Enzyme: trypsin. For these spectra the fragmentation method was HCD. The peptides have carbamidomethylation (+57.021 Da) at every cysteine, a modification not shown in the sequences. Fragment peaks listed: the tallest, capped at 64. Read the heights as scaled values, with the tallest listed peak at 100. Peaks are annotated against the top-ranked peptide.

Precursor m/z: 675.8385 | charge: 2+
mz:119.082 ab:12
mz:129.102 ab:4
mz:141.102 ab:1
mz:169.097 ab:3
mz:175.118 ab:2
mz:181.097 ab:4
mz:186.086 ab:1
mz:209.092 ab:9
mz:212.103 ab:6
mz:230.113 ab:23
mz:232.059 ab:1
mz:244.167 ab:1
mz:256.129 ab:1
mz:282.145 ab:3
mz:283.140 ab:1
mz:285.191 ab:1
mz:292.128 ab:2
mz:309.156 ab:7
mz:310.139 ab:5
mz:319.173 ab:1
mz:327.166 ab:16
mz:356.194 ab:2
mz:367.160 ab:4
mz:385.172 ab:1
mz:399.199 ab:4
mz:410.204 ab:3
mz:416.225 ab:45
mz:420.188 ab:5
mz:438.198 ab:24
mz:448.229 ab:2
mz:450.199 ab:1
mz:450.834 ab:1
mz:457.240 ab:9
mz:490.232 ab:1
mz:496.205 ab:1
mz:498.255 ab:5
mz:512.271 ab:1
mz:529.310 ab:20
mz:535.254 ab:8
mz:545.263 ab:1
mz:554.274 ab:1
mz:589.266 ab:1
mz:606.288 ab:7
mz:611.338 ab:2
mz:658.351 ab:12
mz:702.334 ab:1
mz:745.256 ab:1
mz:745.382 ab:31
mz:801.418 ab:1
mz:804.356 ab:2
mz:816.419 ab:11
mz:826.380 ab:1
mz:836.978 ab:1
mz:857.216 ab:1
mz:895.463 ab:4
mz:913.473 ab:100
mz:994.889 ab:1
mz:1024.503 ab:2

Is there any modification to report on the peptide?
Yes - cyclisation to pyroglutamate on the N-terminus.

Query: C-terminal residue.
R, that is, arginine.

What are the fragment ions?
y9 = 913.473, y4 = 416.225, y7 = 745.382, b4 = 438.198, int. TQ = 230.113, y5 = 529.310, int. PTQ = 327.166, y6 = 658.351, y8 = 816.419, b2 = 209.092, y9++ = 457.240, b5 = 535.254, b6 = 606.288, int. PTQ-H2O = 309.156, int. TQ-H2O = 212.103, b3 = 310.139, b4-H2O = 420.188, int. PASEL = 498.255, y4-NH3 = 399.199, a2 = 181.097, y9-H2O = 895.463, a4 = 410.204, int. PA = 169.097, a3 = 282.145, y10-NH3 = 1024.503, b3-H2O = 292.128, b8-H2O = 804.356, y1 = 175.118, int. PAS = 256.129, int. PASE = 385.172, int. PA-CO = 141.102, y3 = 319.173, b6-NH3 = 589.266

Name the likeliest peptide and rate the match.
[-17.0265]-QPTQPASELPSGR (firm, 99%)

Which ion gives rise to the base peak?
The peak at m/z 913.473 is y9: the last 9 residues (PASELPSGR), charge 1+.

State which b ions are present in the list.
b2, b3, b4, b5 and b6.

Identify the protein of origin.
Leucine-zipper-like transcriptional regulator 1 (LZTR1, Q8N653), residues 376 to 388.